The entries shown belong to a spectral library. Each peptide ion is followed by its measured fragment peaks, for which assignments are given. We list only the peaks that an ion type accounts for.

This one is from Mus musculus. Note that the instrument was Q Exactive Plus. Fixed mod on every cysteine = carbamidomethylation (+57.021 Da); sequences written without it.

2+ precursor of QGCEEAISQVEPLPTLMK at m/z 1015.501
mass=1242.672, height=1000 "y11"
mass=589.336, height=726 "y5"
mass=799.471, height=640 "y7"
mass=1355.759, height=316 "y12"
mass=1006.489, height=302 "parent-H2O²⁺"
mass=928.517, height=295 "y8"
mass=1426.793, height=279 "y13"
mass=329.090, height=270 "b3-NH3"
mass=658.211, height=265 "b6-NH3"
mass=587.177, height=243 "b5-NH3"
mass=1027.589, height=237 "y9"
mass=910.513, height=144 "y8-H2O"
mass=147.112, height=142 "y1"
mass=675.236, height=141 "b6"
mass=1155.641, height=140 "y10"
mass=1555.831, height=136 "y14"
mass=278.152, height=126 "y2"
mass=458.131, height=124 "b4-NH3"
mass=788.326, height=103 "b7"
mass=346.116, height=102 "b3"
mass=330.133, height=97 "internal-EEA"
mass=1138.608, height=97 "y10-NH3"
mass=419.122, height=95 "internal-CEE"
mass=490.159, height=93 "internal-CEEA"
mass=1356.745, height=93 "y12 13C"
mass=771.299, height=92 "b7-NH3"
mass=492.281, height=91 "y4"
mass=586.190, height=72 "b5-H2O"
mass=259.091, height=68 "internal-EE"
mass=290.079, height=68 "internal-CE"
Assignment confidence: secure

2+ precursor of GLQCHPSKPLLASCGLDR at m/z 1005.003
mass=1413.748, height=1000 "y13"
mass=1101.567, height=484 "y10"
mass=596.258, height=452 "b5"
mass=568.263, height=385 "a5"
mass=175.118, height=320 "y1"
mass=908.436, height=193 "b8"
mass=996.497, height=154 "parent-NH3²⁺"
mass=1316.694, height=108 "y12"
mass=1834.886, height=94 "b17"
mass=299.170, height=93 "b3"
mass=775.906, height=78 "y14²⁺"
mass=996.001, height=76 "parent-H2O²⁺"
mass=1550.799, height=72 "y14"
mass=778.344, height=71 "y7"
mass=856.418, height=68 "y15²⁺ 13C"
mass=1229.665, height=67 "y11"
mass=459.200, height=66 "b4"
mass=987.482, height=59 "b9-H2O"
mass=855.923, height=55 "y15²⁺"
mass=891.430, height=55 "y8"
mass=298.095, height=53 "internal-CH"
mass=911.444, height=53 "y16-NH3²⁺"
mass=1231.649, height=49 "b11"
mass=707.311, height=45 "y6"
mass=235.118, height=41 "internal-HP"
mass=313.185, height=40 "internal-PSK"
mass=171.112, height=39 "b2"
mass=270.100, height=38 "internal-CH-CO"
mass=693.305, height=38 "b6"
mass=1302.698, height=37 "b12"
mass=919.951, height=37 "y16²⁺"
mass=780.350, height=37 "b7"
mass=1710.830, height=33 "y15"
Assignment confidence: secure

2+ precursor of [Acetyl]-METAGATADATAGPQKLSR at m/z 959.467
mass=532.206, height=1000 "b5"
mass=1315.693, height=968 "y13"
mass=457.174, height=929 "b4-H2O"
mass=1443.753, height=918 "y15"
mass=386.137, height=762 "b3-H2O"
mass=1028.583, height=695 "y10"
mass=1214.647, height=685 "y12"
mass=1143.608, height=666 "y11"
mass=785.460, height=585 "y7"
mass=404.148, height=510 "b3"
mass=303.100, height=459 "b2"
mass=475.184, height=442 "b4"
mass=957.545, height=420 "y9"
mass=856.499, height=404 "y8"
mass=603.243, height=377 "b6"
mass=1386.729, height=300 "y14"
mass=722.382, height=277 "y15²⁺"
mass=950.464, height=269 "parent-H2O²⁺"
mass=1514.790, height=263 "y16"
mass=174.058, height=259 "b1"
mass=375.234, height=258 "y3"
mass=808.925, height=253 "y17²⁺ 13C"
mass=728.442, height=245 "y6"
mass=808.420, height=223 "y17²⁺"
mass=262.150, height=222 "y2"
mass=658.352, height=218 "y13²⁺"
mass=175.118, height=189 "y1"
mass=704.286, height=175 "b7"
mass=757.317, height=161 "b8-H2O"
mass=686.276, height=157 "b7-H2O"
mass=757.897, height=139 "y16²⁺"
mass=872.941, height=122 "y18²⁺"
mass=230.112, height=119 "internal-TAG"
mass=503.330, height=116 "y4"
mass=359.154, height=111 "internal-ETAG"
mass=514.192, height=101 "b5-H2O"
mass=693.869, height=99 "y14²⁺"
mass=607.825, height=97 "y12²⁺"
mass=1615.828, height=96 "y17"
mass=514.794, height=92 "y10²⁺"
mass=301.149, height=90 "internal-TAGA"
mass=376.154, height=86 "a3"
mass=146.063, height=86 "a1"
mass=1425.741, height=85 "y15-H2O"
mass=1297.684, height=72 "y13-H2O"
mass=799.413, height=68 "y17-H2O²⁺"
mass=283.139, height=66 "internal-GPQ"
Assignment confidence: secure

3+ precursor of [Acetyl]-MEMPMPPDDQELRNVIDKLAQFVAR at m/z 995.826
mass=1276.674, height=1000 "y22²⁺"
mass=1162.621, height=730 "y20²⁺"
mass=303.100, height=577 "b2"
mass=434.141, height=185 "b3"
mass=932.570, height=140 "y8"
mass=1114.094, height=132 "y19²⁺"
mass=1228.146, height=120 "y21²⁺"
mass=950.541, height=112 "y16²⁺"
mass=1008.055, height=97 "y17²⁺"
mass=531.194, height=95 "b4"
mass=1154.110, height=72 "y20-NH3²⁺"
mass=851.446, height=69 "y22³⁺"
mass=1268.163, height=62 "y22-NH3²⁺"
mass=229.100, height=61 "internal-MP"
mass=1342.191, height=47 "y23²⁺"
mass=1153.612, height=43 "y20-H2O²⁺"
mass=406.145, height=40 "a3"
mass=895.128, height=40 "y23³⁺"
mass=691.389, height=33 "y6"
mass=804.472, height=32 "y7"
mass=1065.569, height=31 "y18²⁺"
mass=1047.594, height=29 "y9"
mass=1160.680, height=27 "y10"
mass=821.990, height=25 "y14²⁺"
mass=358.142, height=24 "internal-EMP"
mass=360.140, height=22 "internal-MPM"
mass=466.786, height=20 "y8²⁺"
mass=425.165, height=18 "internal-PPDD"
mass=233.095, height=18 "internal-EM-CO"
mass=822.502, height=15 "y14²⁺ 13C"
mass=674.363, height=14 "y6-NH3"
mass=340.132, height=14 "internal-EMP-H2O"
mass=1406.706, height=14 "y24²⁺"
mass=942.028, height=12 "y16-NH3²⁺"
mass=261.090, height=12 "internal-EM"
mass=620.348, height=12 "y5"
Assignment confidence: secure